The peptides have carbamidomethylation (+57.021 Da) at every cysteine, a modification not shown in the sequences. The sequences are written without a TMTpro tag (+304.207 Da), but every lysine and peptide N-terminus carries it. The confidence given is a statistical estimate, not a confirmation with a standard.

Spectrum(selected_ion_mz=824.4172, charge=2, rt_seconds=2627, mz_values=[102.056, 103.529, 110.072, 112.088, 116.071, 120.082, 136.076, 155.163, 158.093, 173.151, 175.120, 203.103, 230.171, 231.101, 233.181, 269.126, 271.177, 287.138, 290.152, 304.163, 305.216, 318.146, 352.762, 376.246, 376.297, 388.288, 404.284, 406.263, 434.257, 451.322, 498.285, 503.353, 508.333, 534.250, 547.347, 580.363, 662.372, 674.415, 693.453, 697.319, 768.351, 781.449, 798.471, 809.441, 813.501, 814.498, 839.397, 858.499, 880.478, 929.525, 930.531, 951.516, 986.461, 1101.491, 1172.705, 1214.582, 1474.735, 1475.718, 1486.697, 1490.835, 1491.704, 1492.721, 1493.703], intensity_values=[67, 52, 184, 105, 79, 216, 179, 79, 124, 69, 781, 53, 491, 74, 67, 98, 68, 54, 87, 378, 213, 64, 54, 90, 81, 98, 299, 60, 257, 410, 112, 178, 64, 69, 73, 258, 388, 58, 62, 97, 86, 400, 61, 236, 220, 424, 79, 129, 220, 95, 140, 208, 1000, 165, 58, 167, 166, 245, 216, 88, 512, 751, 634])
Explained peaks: 175.120 -> y1 | 304.163 -> y2 | 534.250 -> y4 | 697.319 -> y5 | 768.351 -> y6 | 839.397 -> y7 | 986.461 -> y8 | 1101.491 -> y9 | 1214.582 -> y10 | 434.257 -> b1 | 547.347 -> b2 | 662.372 -> b3 | 809.441 -> b4 | 880.478 -> b5 | 951.516 -> b6 | 158.093 -> y1-17 | 287.138 -> y2-17 | 406.263 -> a1 | 781.449 -> a4 | 290.152 -> int FAA | 102.056 -> imm. E | 112.088 -> imm. R-17 | 120.082 -> imm. F | 136.076 -> imm. Y | 305.216 -> intact tag
Call: ELDFAAYTEER
Chance of being right: 0.99
Mods: only the fixed ones | Molecular formula: C67[13C]7H111N15[15N]2O25 | Calculated mass: 1646.8113 Da | Error: +5.2 ppm | Bonds covered: 9 of 10 | Protein: Syntabulin (Sybu, Q8BHS8) | Residues: 578-588 | Protein's organism: Mus musculus | Residues whose order the peaks leave open: T8-E9

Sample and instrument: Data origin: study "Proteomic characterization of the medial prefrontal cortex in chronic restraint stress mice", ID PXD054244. Origin (species): Mus musculus. Experimental condition: material: medial prefrontal cortex. Enzymatic digestion was performed using trypsin. The instrument was Orbitrap Fusion Lumos.